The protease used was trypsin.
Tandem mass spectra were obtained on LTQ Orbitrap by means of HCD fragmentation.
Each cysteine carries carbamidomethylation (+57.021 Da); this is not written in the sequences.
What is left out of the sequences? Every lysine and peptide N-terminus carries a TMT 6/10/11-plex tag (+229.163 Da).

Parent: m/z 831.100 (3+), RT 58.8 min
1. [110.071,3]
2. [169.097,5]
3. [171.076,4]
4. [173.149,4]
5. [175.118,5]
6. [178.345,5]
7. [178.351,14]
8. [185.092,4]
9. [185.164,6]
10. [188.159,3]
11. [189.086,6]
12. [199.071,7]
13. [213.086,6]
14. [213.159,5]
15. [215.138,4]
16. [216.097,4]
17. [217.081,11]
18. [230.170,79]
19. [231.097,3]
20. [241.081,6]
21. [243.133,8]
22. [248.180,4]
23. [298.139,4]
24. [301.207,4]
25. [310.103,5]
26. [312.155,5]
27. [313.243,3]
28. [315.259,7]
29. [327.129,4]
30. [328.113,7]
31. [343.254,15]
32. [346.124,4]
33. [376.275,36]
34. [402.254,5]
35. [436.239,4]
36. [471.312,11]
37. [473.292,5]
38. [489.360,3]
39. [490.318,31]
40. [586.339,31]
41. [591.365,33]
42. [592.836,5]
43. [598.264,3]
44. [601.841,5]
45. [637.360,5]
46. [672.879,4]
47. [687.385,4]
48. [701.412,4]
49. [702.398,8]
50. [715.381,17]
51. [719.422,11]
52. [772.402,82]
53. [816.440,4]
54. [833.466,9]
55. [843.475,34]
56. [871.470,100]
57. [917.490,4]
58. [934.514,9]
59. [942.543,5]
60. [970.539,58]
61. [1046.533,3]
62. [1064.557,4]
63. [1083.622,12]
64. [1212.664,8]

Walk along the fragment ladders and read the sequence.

Precursor at m/z 831.100 and 3+, hence neutral mass 2490.278 Da.

The y ladder begins at 19.018 (water plus a proton) and is read from the C-terminus:
y1 376.275: +357.257 = K(+229.16)
y2 490.318: +114.043 = N
y3 591.365: +101.047 = T
y4 719.422: +128.057 = Q
y5 833.466: +114.044 = N
y6 934.514: +101.048 = T
Gap from the last y ion to MH+: 1556.77 = a gap, left open

b ladder, starting at 1.007 for a proton, read from the N-terminus:
b1 343.254: +342.247 = L/I with the terminal +229.16
b2 471.312: +128.058 = Q
b3 586.339: +115.027 = D
b4 715.381: +129.042 = E
b5 772.402: +57.021 = G
b6 871.470: +99.068 = V
b7 970.539: +99.069 = V
b8 1083.622: +113.083 = L/I
b9 1212.664: +129.042 = E

Joining the ladders at b 1212.664 and y 934.514: 345.11 = a gap, left open

From these steps alone: LQDEGVVLE[345.11 Da]TNQTNK. I and L are not distinguished.

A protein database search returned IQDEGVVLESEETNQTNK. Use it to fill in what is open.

345.11 = SEE (calculated 345.117)
Calculated mass 2490.286 Da; observed 2490.278 Da.

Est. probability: 99%
Explained peaks: y1 = 376.28, y2 = 490.32, y3 = 591.37, y4 = 719.42, y5 = 833.47, y6 = 934.51, b1 = 343.25, b2 = 471.31, b3 = 586.34, b4 = 715.38, b5 = 772.40, b6 = 871.47, b7 = 970.54, b8 = 1083.62, b9 = 1212.66, y2-NH3 = 473.29, y4-H2O = 701.41, y4-NH3 = 702.40, y5-NH3 = 816.44, y6-NH3 = 917.49, y7-NH3 = 1046.53, a1 = 315.26, a4 = 687.39, a6 = 843.48, a7 = 942.54, int. VL-CO = 185.16, int. ES-CO = 189.09, int. ES-H2O = 199.07, int. ET-H2O = 213.09, int. VL = 213.16, int. LE-CO = 215.14, int. TN = 216.10, int. ES = 217.08, int. ET = 231.10, int. LE = 243.13, int. ESE-H2O = 328.11, int. ESE = 346.12, cleaved tag = 230.17